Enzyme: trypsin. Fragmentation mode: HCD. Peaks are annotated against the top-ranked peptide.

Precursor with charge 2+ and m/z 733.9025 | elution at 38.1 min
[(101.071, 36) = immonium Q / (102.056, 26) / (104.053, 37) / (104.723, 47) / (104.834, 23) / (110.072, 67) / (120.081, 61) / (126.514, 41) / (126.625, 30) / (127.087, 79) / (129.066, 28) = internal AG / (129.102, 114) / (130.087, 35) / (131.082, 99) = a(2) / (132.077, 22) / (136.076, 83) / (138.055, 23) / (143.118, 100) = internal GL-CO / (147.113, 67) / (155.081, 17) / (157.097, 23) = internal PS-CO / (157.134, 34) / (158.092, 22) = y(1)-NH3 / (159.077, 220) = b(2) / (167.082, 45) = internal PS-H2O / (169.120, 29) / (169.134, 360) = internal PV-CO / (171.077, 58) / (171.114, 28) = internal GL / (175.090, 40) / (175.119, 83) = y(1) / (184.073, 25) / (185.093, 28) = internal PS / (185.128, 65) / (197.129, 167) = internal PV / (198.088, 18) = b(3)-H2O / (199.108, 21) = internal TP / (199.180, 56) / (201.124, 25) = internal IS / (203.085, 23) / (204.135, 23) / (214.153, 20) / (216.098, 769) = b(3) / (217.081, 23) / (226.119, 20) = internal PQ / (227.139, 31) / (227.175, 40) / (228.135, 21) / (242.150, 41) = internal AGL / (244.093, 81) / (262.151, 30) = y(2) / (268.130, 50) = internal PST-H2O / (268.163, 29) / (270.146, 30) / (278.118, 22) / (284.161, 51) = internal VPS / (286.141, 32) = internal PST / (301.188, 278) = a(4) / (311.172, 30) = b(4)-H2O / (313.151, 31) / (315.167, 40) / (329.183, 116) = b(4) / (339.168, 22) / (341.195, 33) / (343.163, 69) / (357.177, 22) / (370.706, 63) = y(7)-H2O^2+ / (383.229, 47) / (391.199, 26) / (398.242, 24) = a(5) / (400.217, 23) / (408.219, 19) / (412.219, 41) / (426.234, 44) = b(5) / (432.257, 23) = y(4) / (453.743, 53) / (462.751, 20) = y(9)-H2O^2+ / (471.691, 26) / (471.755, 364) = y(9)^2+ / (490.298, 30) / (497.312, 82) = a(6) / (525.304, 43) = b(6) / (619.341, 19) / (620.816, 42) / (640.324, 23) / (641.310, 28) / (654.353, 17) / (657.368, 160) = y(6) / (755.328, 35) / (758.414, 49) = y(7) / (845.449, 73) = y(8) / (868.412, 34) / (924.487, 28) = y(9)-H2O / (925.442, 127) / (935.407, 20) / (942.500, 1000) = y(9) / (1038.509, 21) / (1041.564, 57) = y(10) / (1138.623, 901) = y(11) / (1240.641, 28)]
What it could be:
1) SAGLPVPSTPQGISR (0.99)
Molecular formula: C63H107N19O21; Calculated monoisotopic mass: 1465.7889 Da; Error: +1.1 ppm; Observed mass: 1465.790 Da; Order not shown by the fragments: S1-A2, P10-Q11, G12-I13